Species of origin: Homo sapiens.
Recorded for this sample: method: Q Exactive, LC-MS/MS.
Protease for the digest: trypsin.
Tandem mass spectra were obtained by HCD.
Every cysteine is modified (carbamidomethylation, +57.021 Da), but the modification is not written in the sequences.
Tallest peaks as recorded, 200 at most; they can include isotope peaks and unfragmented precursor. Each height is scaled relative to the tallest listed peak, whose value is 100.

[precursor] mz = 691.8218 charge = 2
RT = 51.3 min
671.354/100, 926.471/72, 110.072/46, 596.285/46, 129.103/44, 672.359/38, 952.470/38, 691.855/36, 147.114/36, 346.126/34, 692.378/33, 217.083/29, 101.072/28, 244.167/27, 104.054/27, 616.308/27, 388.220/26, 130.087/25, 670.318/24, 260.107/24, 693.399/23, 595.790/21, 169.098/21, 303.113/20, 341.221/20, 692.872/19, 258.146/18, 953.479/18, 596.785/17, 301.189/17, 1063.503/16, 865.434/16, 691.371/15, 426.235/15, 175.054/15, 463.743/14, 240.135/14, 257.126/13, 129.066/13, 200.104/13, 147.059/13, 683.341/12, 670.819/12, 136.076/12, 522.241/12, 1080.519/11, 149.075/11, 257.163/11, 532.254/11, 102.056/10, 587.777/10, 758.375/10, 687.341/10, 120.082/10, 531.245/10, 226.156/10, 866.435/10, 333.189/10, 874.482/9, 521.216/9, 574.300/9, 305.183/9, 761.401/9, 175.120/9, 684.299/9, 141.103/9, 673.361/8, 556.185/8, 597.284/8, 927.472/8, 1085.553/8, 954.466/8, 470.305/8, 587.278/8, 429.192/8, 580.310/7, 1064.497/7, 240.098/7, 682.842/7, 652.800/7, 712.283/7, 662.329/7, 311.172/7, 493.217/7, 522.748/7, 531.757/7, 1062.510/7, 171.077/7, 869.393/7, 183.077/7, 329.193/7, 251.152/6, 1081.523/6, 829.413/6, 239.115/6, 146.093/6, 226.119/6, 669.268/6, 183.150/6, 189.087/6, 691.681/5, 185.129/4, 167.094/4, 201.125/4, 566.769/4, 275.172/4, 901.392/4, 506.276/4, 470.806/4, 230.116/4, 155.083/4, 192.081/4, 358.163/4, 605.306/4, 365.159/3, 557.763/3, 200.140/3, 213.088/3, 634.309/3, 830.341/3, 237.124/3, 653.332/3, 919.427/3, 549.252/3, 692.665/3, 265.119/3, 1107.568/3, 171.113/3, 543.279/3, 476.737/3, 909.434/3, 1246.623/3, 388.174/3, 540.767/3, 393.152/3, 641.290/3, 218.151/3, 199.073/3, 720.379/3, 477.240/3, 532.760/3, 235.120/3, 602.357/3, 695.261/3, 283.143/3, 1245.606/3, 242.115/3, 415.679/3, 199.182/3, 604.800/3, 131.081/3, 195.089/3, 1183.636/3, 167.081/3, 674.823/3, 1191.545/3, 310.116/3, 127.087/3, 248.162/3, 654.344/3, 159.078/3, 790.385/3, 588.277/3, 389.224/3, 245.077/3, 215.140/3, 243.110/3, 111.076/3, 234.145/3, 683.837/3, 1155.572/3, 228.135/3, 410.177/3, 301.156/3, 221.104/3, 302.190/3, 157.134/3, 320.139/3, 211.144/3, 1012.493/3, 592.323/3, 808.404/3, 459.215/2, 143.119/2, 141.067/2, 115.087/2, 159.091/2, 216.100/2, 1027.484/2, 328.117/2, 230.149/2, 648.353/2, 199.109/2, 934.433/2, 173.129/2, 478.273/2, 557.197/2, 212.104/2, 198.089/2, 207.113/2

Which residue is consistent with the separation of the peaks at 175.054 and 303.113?
The gap equals 128.059 and corresponds to glutamine (Q), which has a residue mass of 128.059.

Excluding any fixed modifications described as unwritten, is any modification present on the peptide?
Yes. Modification list: carbamylation on the N-terminus.

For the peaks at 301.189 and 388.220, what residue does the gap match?
The gap comes to 87.031. The residue that fits is serine (S), residue mass 87.032.

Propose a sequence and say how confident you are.
[Carbamyl]-MQQSGHPWSGPK
Confidence in the match: confident
Also possible: nothing close

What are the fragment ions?
101.07 → Q immonium
104.05 → M immonium
110.07 → H immonium
111.08 → H immonium isotope
129.10 → y1-18
130.09 → y1-17
147.06 → a1
147.11 → y1
159.09 → W immonium
175.05 → b1
226.16 → y2-18
242.12 → int(SGP)
244.17 → y2
301.19 → y3
302.19 → y3 isotope
303.11 → b2
388.22 → y4
389.22 → y4 isotope
410.18 → int(QSGH)
476.74 → y9^2+
477.24 → y9^2+ isotope
531.76 → y10-18^2+
532.25 → y10-17^2+
532.76 → y10-17^2+ isotope
540.77 → y10^2+
574.30 → y5
595.79 → y11-18^2+
596.29 → y11-17^2+
596.79 → y11-17^2+ isotope
597.28 → y11-17^2+ 2nd isotope
604.80 → y11^2+
605.31 → y11^2+ isotope
671.35 → y6
672.36 → y6 isotope
673.36 → y6 2nd isotope
695.26 → b6-17
712.28 → b6
865.43 → y8
866.44 → y8 isotope
952.47 → y9
953.48 → y9 isotope
1062.51 → y10-18
1063.50 → y10-17
1064.50 → y10-17 isotope
1080.52 → y10
1081.52 → y10 isotope

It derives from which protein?
Peroxisomal bifunctional enzyme (EHHADH, Q08426), residues 351 to 362.

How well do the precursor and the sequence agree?
The error is +6.7 ppm, given a calculated m/z of 691.8171.